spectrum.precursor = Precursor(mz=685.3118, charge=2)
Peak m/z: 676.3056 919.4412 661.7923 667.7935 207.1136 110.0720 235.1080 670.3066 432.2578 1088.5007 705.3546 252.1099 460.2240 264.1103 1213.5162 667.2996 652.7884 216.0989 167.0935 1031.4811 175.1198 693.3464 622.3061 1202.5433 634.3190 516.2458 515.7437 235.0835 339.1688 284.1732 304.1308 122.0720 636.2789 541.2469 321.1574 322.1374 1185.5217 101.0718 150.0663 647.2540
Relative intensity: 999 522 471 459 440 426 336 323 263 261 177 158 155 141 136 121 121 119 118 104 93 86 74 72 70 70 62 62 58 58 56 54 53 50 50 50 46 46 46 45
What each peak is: {"imm H": 110.07, "a_2": 207.11, "b_2": 235.11, "y_2": 284.17, "b_3-H2O": 304.13, "b_3": 322.14, "y_9++": 460.22, "y_10-H2O++": 515.74, "y_10-H2O++ M+1": 516.25, "y_6": 622.31, "p-H2O++": 676.31, "y_7": 693.35, "y_9": 919.44}
Plausible peptides: {"SFSQ[Deamidated]PEAGGSHHK": "strong, 95%"}
PTMs: deamidation on Q4; Formula: C58H84N18O21; Precursor mass error: +2.3 ppm; Explained intensity: 47%; Cleavages seen: 6 of 12; Taxon: Homo sapiens; Measured neutral mass: 1368.609 Da; Residues whose order the peaks leave open: S1-F2, P5-E6, G8-H11, H12-K13

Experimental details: The sample originates from Homo sapiens. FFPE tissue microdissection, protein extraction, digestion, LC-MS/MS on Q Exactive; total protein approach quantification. Sample details: material: colorectal tissue, microdissected cells (FFPE); clinical group: adenoma. Enzymatic digestion was performed using trypsin. Fragmentation used: HCD.